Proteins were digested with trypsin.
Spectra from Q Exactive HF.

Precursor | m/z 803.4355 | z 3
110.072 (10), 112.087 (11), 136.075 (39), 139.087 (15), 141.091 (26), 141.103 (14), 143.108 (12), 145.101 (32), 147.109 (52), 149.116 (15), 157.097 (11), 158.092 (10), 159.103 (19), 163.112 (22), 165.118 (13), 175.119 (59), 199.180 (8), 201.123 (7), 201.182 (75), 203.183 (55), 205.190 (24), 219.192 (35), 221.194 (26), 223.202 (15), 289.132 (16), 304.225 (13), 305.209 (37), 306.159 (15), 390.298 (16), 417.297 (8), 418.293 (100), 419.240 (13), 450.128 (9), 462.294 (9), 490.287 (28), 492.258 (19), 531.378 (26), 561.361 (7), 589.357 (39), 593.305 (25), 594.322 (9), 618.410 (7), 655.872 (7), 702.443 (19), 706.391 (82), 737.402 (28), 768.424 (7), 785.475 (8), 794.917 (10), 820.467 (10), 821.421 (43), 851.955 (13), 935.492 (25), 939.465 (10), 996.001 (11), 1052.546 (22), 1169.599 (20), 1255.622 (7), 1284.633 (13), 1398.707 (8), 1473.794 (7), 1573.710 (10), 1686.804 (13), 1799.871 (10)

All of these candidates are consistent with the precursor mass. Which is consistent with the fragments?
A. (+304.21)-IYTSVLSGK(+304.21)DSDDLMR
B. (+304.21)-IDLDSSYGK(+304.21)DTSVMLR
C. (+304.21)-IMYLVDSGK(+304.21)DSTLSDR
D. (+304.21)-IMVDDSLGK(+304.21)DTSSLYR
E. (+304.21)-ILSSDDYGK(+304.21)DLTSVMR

Candidate E. Looking at matched b and y ions, we get 5 for A, 11 for B, 3 for C, 3 for D and 18 for E.

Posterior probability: 0.99
Fragment ions:
| m/z | ion |
|---|---|
| 175.119 | y1 |
| 306.159 | y2 |
| 492.258 | y4 |
| 593.305 | y5 |
| 706.391 | y6 |
| 821.421 | y7 |
| 655.872 | y9²⁺ |
| 1473.794 | y10 |
| 737.402 | y10²⁺ |
| 794.917 | y11²⁺ |
| 939.465 | y14²⁺ |
| 996.001 | y15²⁺ |
| 418.293 | b1 |
| 531.378 | b2 |
| 618.410 | b3 |
| 820.467 | b5 |
| 935.492 | b6 |
| 851.955 | b10²⁺ |
| 158.092 | y1-NH3 |
| 289.132 | y2-NH3 |
| 1686.804 | y12-NH3 |
| 390.298 | a1 |
| 201.123 | int(LS) |
| 112.087 | imm(R-NH3) |
| 136.075 | imm(Y) |
| 305.209 | cleaved tag |